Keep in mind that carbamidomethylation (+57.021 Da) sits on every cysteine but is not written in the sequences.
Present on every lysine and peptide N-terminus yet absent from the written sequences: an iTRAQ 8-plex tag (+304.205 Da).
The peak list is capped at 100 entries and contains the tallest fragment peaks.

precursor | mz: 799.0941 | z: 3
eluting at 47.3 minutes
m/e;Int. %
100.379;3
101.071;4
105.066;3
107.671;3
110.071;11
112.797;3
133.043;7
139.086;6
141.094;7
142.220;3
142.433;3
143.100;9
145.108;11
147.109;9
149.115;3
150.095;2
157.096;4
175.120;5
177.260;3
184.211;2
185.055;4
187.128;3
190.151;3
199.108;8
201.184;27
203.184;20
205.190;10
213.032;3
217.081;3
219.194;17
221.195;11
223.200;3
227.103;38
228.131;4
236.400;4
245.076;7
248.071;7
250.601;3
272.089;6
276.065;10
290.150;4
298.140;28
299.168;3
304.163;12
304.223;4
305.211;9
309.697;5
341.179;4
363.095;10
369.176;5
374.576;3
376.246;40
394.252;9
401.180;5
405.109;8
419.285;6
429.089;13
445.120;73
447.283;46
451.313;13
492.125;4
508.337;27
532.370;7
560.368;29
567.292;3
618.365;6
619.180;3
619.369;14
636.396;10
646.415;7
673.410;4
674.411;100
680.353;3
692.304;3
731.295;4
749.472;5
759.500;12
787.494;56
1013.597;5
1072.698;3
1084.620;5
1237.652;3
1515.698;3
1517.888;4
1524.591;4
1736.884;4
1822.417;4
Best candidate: AALNLPEAASCDEIQGK
How sure: 99%
Mass error: -2.9 ppm
Share of listed intensity explained: 49%
Backbone bonds with an ion: 11 of 16
Fragment matches:
674.411,b4
787.494,b5
447.283,b2
376.246,b1
560.368,b3
298.140,internal PEA
508.337,y2
619.369,y3-NH3
451.313,y1
759.500,a5
363.095,internal SCD
636.396,y3
305.211,intact tag
405.109,internal CDE
133.043,imm C(cam)
646.415,a4
532.370,a3
419.285,a2
369.176,internal PEAA
1013.597,b7
1084.620,b8
749.472,y4
101.071,imm Q
299.168,internal ALN

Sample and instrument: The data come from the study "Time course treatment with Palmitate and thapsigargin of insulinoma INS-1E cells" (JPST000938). Sample species: Rattus rattus. Sample conditions: material: INS-1E insulinoma cells; strain: INS-1E. Peptides were produced with trypsin as the protease. The measurements used LTQ Orbitrap Velos as the mass spectrometer and HCD for fragmentation.